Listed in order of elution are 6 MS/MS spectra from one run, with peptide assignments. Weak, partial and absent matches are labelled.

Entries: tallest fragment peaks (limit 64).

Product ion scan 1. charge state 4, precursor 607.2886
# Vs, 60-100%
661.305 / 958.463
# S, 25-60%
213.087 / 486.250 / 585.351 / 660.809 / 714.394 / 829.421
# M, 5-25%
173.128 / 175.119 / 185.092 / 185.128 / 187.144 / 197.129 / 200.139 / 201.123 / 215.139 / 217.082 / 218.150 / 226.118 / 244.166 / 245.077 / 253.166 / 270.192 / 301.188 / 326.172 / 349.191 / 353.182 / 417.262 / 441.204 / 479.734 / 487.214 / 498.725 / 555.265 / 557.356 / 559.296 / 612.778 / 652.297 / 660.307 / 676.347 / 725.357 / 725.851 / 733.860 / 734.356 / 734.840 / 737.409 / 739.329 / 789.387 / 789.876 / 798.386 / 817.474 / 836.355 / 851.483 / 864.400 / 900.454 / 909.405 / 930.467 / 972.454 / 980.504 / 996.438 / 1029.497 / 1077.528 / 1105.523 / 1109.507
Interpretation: LRFPAEDEFPDLSGHNN(+0.98)HMAK
Confidence: tentative
Also possible: LRFPAEDEFPDLSGHN(+0.98)NHMAK, speculative
The doubt is over which residue is modified.
Peak assignments, taking the likeliest candidate: 185.092 -> int(PD-28), 200.139 -> y2-18, 201.123 -> y2-17, 213.087 -> int(PD), 217.082 -> int(ED-28), 218.150 -> y2, 245.077 -> int(ED), 253.166 -> b2-17, 270.192 -> b2, 326.172 -> int(PDL), 349.191 -> y3, 417.262 -> b3, 441.204 -> y12^3+, 479.734 -> b8^2+, 486.250 -> y4, 498.725 -> y9^2+, 555.265 -> y10^2+, 557.356 -> a5, 585.351 -> b5, 612.778 -> y11^2+, 652.297 -> y12-18^2+, 661.305 -> y12^2+, 714.394 -> b6, 734.840 -> y13^2+, 829.421 -> b7, 909.405 -> y8, 930.467 -> a8, 958.463 -> b8, 996.438 -> y9, 1105.523 -> b9, 1109.507 -> y10

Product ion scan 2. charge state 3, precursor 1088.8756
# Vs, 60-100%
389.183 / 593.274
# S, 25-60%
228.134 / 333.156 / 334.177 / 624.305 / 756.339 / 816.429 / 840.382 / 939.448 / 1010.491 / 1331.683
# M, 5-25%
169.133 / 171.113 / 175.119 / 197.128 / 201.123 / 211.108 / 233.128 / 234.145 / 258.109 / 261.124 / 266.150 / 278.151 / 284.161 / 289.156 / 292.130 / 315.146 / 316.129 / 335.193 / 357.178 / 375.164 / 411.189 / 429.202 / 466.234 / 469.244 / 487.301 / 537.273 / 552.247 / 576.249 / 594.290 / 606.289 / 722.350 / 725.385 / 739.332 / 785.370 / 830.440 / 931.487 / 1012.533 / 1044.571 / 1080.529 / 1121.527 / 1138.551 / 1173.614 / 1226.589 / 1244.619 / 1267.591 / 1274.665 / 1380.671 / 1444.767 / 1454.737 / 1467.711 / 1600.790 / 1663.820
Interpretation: VQEPTTEPLKQDSFPVSLEQAVTDSAMTSK as its M+1 isotope
Confidence: firm
Modified residues: none; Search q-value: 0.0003
Peak assignments: 211.108 -> b2-17, 228.134 -> b2, 234.145 -> y2, 266.150 -> int(PVS-18), 284.161 -> int(PVS), 335.193 -> y3, 357.178 -> b3, 429.202 -> int(EPTT), 466.234 -> y4, 537.273 -> y5, 606.289 -> y6-18, 624.305 -> y6, 739.332 -> y7, 785.370 -> b7, 840.382 -> y8, 939.448 -> y9, 1010.491 -> y10, 1121.527 -> y11-17, 1138.551 -> y11, 1267.591 -> y12, 1380.671 -> y13, 1467.711 -> y14, 1600.790 -> b14, 1663.820 -> y16

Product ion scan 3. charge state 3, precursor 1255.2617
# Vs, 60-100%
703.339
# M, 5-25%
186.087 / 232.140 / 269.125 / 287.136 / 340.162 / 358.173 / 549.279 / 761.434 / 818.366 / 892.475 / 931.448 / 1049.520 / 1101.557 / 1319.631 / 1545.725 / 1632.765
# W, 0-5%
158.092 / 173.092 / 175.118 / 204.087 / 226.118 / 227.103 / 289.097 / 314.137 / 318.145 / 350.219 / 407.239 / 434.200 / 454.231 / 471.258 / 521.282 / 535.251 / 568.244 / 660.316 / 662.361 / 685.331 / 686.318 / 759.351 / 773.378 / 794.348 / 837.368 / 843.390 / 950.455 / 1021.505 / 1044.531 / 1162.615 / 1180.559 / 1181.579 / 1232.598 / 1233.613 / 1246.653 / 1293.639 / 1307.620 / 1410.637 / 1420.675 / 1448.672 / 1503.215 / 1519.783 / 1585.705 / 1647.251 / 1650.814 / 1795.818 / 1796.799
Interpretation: NATAIC(+57.02)QPSAGVHIVMPGYYSPESMGLLDPATSDGR as its M+1 isotope
Confidence: firm
Modified residues: carbamidomethylation on C6; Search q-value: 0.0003
Peak assignments: 158.092 -> a2, 173.092 -> int(AT), 175.118 -> y1, 186.087 -> b2, 226.118 -> int(QP), 227.103 -> int(PE), 232.140 -> y2, 269.125 -> b3-18, 287.136 -> b3, 289.097 -> int(C(+57.02)Q), 314.137 -> int(SPE), 318.145 -> int(PGY), 340.162 -> b4-18, 350.219 -> int(VHI), 358.173 -> b4, 407.239 -> int(GVHI), 434.200 -> y4, 454.231 -> b5-17, 471.258 -> b5, 535.251 -> y5, 549.279 -> int(PSAGVH), 568.244 -> int(PGYYS), 660.316 -> y13^2+, 685.331 -> y7-18, 686.318 -> y7-17, 703.339 -> y7, 759.351 -> b7, 818.366 -> y8, 931.448 -> y9, 1044.531 -> y10, 1101.557 -> y11, 1232.598 -> y12, 1307.620 -> b13, 1319.631 -> y13, 1448.672 -> y14, 1519.783 -> b15, 1545.725 -> y15, 1632.765 -> y16, 1650.814 -> b16, 1795.818 -> y17

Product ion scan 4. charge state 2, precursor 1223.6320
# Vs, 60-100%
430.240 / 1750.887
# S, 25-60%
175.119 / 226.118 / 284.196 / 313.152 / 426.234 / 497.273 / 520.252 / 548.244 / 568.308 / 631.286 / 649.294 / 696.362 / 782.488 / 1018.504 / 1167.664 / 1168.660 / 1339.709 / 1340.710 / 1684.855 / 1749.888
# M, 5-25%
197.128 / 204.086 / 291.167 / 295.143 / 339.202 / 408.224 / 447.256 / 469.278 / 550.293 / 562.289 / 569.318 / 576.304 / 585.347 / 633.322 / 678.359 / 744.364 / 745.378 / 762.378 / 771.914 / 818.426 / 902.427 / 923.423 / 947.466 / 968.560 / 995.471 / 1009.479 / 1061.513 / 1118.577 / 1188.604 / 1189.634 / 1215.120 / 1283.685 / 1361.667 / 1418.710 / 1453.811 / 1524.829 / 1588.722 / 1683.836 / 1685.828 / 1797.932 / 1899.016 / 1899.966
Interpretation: SPQLAAQPSTYLAVAEELEGVSGK as its M+1 isotope
Confidence: firm
Modified residues: none; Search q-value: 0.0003
Peak assignments: 284.196 -> int(LAV), 291.167 -> y3, 295.143 -> b3-18, 313.152 -> b3, 339.202 -> int(PQL), 408.224 -> b4-18, 426.234 -> b4, 447.256 -> y5, 469.278 -> a5, 497.273 -> b5, 550.293 -> b6-18, 562.289 -> int(PSTYL), 568.308 -> b6, 576.304 -> y6, 633.322 -> int(PSTYLA), 678.359 -> b7-18, 696.362 -> b7, 818.426 -> y8, 947.466 -> y9, 1018.504 -> y10, 1188.604 -> y12, 1283.685 -> y13-18, 1749.888 -> y17, 1750.887 -> y17 13C

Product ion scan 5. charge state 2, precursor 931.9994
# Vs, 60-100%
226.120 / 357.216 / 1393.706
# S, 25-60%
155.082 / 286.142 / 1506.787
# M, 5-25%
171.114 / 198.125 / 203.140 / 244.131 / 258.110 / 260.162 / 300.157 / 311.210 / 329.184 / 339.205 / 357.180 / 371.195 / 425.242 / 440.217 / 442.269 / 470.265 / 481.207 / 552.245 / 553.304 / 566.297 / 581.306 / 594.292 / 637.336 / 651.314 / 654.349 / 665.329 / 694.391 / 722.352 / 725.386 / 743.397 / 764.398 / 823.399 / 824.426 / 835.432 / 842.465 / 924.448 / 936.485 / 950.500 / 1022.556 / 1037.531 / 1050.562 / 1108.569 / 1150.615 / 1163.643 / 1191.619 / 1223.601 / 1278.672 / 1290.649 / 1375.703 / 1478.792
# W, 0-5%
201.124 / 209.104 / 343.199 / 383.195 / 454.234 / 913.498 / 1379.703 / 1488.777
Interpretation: VADALTTAVAHIDDLPGAL
Confidence: firm
Modified residues: none; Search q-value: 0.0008; Peptide ends: one end was not made by the enzyme
Peak assignments: 155.082 -> int(PG), 171.114 -> b2, 203.140 -> y2, 209.104 -> int(AH), 226.120 -> int(PGA), 258.110 -> int(ADA), 260.162 -> y3, 286.142 -> b3, 300.157 -> int(DAL), 329.184 -> a4, 339.205 -> y4-18, 343.199 -> int(TAVA), 357.180 -> b4, 357.216 -> y4, 371.195 -> int(ADAL), 383.195 -> int(DLPG), 442.269 -> a5, 470.265 -> b5, 481.207 -> int(HIDD), 553.304 -> b6-18, 654.349 -> b7-18, 725.386 -> b8-18, 743.397 -> b8, 842.465 -> b9, 913.498 -> b10, 950.500 -> y9, 1050.562 -> b11, 1163.643 -> b12, 1278.672 -> b13, 1375.703 -> b14-18, 1393.706 -> b14, 1478.792 -> a15, 1488.777 -> b15-18, 1506.787 -> b15

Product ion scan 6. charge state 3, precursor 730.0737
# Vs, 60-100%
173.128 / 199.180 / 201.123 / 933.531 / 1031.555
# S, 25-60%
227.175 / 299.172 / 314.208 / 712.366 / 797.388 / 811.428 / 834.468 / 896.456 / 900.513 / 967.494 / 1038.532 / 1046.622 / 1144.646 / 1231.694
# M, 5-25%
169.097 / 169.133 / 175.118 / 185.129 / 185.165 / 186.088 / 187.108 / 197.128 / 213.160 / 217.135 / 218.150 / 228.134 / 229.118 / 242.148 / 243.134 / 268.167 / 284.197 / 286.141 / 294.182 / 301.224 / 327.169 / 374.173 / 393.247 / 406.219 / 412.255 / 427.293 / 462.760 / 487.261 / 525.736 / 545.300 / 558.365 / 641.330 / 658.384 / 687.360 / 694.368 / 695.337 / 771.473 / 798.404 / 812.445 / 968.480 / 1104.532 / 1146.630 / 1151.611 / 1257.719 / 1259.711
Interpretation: IIPAVASTNAVIAAVCATEVFK
Confidence: good
Modified residues: none; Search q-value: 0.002
Peak assignments: 197.128 -> y3^2+, 199.180 -> a2, 227.175 -> b2, 242.148 -> int(AVA), 268.167 -> int(PAV), 284.197 -> int(AVI), 294.182 -> y2, 393.247 -> y3, 797.388 -> y7, 896.456 -> y8, 967.494 -> y9, 1038.532 -> y10, 1151.611 -> y11

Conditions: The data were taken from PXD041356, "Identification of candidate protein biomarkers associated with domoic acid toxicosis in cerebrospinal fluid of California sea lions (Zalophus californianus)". Organism(s): Zalophus californianus. Recorded for this sample: material: cerebrospinal fluid; setting: stranded animals in rehabilitation, collected post-mortem. Protease used: trypsin. MS instrument: Orbitrap Fusion Lumos.